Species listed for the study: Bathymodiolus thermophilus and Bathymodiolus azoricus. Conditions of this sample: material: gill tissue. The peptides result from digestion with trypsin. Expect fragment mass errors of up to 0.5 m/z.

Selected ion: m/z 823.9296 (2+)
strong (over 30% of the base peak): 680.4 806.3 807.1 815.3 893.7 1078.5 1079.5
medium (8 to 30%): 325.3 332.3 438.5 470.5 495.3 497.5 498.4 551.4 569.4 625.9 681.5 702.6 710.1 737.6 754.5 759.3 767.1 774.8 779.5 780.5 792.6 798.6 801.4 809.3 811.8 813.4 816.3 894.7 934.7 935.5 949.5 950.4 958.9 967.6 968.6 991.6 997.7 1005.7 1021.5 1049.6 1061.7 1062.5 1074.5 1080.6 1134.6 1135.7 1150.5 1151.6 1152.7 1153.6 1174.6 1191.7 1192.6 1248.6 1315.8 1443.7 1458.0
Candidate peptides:
1. EVNLLGQNVNAYQGK, 99%
Mods: none
Calculated mass: 1645.8424 Da
Intensity explained: 51%
Cleavages seen: 10 of 14
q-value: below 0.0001
Observed mass: 1645.845 Da
Fragment matches:
325.3: b_3-H2O
332.3: y_3
495.3: y_4
551.4: b_5-H2O
569.4: b_5
680.4: y_6
681.5: y_6+i
710.1: y_13²⁺
754.5: b_7
779.5: y_7
780.5: y_7+i
815.3: parent-H2O²⁺
893.7: y_8
894.7: y_8+i
949.5: b_9-H2O
950.4: b_9-H2O+i
967.6: b_9
1021.5: y_9
1078.5: y_10
1079.5: y_10+i
1134.6: b_11-H2O
1152.7: b_11
1191.7: y_11
1315.8: b_12
1443.7: b_13